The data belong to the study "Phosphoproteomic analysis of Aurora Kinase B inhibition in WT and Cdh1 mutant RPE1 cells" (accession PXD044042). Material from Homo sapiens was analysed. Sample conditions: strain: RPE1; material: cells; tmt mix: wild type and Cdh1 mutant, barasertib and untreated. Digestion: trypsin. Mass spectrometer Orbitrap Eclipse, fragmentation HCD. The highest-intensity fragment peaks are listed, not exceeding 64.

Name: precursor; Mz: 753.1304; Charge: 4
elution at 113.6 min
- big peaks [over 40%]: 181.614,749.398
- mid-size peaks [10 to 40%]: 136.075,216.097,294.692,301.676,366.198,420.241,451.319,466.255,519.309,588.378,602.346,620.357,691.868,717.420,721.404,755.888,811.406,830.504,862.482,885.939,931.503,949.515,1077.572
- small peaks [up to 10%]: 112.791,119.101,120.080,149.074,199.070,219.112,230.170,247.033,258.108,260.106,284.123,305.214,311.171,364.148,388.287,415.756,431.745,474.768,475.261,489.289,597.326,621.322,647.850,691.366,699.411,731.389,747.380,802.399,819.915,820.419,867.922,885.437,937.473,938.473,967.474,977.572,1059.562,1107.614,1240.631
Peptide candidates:
  [TMTpro]-DVTELSQYMQESTSEFLEHK[TMTpro] (99%)
Modified residues: a TMTpro tag on the N-terminus and a TMTpro tag on K20 | Calculated mass: 3008.4934 Da | Share of listed intensity explained: 72% | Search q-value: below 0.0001 | Taxon: Homo sapiens
Annotated peaks:
451.319  y(1)
588.378  y(2)
294.692  y(2)(2+)
717.420  y(3)
830.504  y(4)
415.756  y(4)(2+)
977.572  y(5)
489.289  y(5)(2+)
597.326  y(7)(2+)
647.850  y(8)(2+)
691.366  y(9)(2+)
755.888  y(10)(2+)
819.915  y(11)(2+)
885.437  y(12)(2+)
420.241  b(1)
519.309  b(2)
620.357  b(3)
749.398  b(4)
862.482  b(5)
949.515  b(6)
1077.572  b(7)
1240.631  b(8)
699.411  y(3)-H2O
747.380  y(10)-NH3(2+)
811.406  y(11)-NH3(2+)
602.346  b(3)-H2O
731.389  b(4)-H2O
931.503  b(6)-H2O
1059.562  b(7)-H2O
721.404  a(4)
216.097  internal SQ
258.108  internal QE
260.106  internal MQ
364.148  internal SEF
120.080  F immonium
136.075  Y immonium
305.214  tag ion
691.868  y(9)(2+) M+1
820.419  y(11)(2+) M+1
885.939  y(12)(2+) M+1